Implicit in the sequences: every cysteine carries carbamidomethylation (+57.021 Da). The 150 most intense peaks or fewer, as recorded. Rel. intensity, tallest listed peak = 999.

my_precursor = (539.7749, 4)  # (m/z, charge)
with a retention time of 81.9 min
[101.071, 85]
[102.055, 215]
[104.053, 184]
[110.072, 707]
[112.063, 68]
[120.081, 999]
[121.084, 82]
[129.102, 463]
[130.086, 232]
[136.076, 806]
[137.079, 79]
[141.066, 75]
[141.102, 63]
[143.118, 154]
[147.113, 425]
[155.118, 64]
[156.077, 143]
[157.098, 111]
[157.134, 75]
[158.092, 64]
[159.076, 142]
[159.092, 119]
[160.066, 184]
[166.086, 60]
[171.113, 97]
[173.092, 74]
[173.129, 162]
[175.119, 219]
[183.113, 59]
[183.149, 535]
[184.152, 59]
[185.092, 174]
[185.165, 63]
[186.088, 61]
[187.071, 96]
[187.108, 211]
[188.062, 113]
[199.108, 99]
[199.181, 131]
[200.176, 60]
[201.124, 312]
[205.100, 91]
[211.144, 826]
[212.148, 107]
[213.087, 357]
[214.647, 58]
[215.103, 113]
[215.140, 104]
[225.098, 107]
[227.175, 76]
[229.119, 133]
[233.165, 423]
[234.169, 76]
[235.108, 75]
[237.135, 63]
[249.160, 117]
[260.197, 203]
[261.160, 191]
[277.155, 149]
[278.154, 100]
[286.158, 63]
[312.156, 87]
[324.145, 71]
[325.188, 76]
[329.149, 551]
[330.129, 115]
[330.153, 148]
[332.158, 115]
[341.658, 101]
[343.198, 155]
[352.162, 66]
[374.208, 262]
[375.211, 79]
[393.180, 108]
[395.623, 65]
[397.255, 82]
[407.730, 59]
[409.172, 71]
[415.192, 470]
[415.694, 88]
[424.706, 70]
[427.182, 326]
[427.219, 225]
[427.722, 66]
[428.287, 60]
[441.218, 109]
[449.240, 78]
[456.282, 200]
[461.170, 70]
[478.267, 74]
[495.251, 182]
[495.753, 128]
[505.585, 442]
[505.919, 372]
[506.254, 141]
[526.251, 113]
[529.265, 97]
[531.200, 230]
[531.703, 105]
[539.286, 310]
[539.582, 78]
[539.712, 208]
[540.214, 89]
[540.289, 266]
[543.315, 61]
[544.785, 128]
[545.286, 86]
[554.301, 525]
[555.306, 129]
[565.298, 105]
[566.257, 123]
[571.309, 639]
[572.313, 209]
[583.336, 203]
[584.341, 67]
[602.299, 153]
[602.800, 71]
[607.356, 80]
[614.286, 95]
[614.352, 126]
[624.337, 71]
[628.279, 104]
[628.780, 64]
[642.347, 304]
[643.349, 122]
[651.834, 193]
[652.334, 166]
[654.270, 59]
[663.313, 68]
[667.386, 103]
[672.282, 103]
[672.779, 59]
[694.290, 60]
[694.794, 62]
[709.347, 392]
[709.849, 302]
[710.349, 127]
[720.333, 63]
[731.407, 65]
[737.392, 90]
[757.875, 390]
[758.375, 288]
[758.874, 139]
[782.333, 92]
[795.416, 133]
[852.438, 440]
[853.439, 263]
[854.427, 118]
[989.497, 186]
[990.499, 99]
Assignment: KVDIN[+0.9840]APDVDVHGPDWHLK 99%
Modified residues: deamidation on N5
Elemental formula: C97H146N26O30
Error: +0.3 ppm
Matched intensity: 45%
Backbone bonds with an ion: 15 of 18
Species: Homo sapiens
Annotated peaks:
imm. H	110.072
y1-H2O	129.102
y1-NH3	130.086
y1	147.113
imm. W	159.092
a2	200.176
b2-NH3	211.144
b2-NH3 M+1	212.148
y2	260.197
b5-H2O(2+)	277.155
b5(2+)	286.158
internal PDV	312.156
b3-H2O	325.188
internal DVD	330.129
b3	343.198
internal DVH	352.162
y3	397.255
internal PDVD	427.182
a4	428.287
b4	456.282
y8(2+)	495.251
y8(2+) M+1	495.753
y13(3+)	505.585
y13(3+) M+1	505.919
y13(3+) M+2	506.254
b10-NH3(2+)	526.251
y14(3+)	529.265
a5	543.315
y9(2+)	544.785
y9(2+) M+1	545.286
b5	571.309
b5 M+1	572.313
y4	583.336
y4 M+1	584.341
y10(2+)	602.299
y10(2+) M+1	602.800
a6	614.352
b6-H2O	624.337
b6	642.347
b6 M+1	643.349
y11(2+)	651.834
y11(2+) M+1	652.334
internal PDVDVH	663.313
y12(2+)	709.347
y12(2+) M+1	709.849
y12(2+) M+2	710.349
y13(2+)	757.875
y13(2+) M+1	758.375
y13(2+) M+2	758.874
y6	795.416
y7	852.438
y7 M+1	853.439
b8	854.427
y8	989.497
y8 M+1	990.499

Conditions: Sample: Homo sapiens. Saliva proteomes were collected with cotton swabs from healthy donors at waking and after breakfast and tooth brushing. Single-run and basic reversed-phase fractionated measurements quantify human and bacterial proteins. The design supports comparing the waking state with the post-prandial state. Experimental condition: material: saliva; clinical group: healthy; fraction: 4. Fragmentation method: HCD.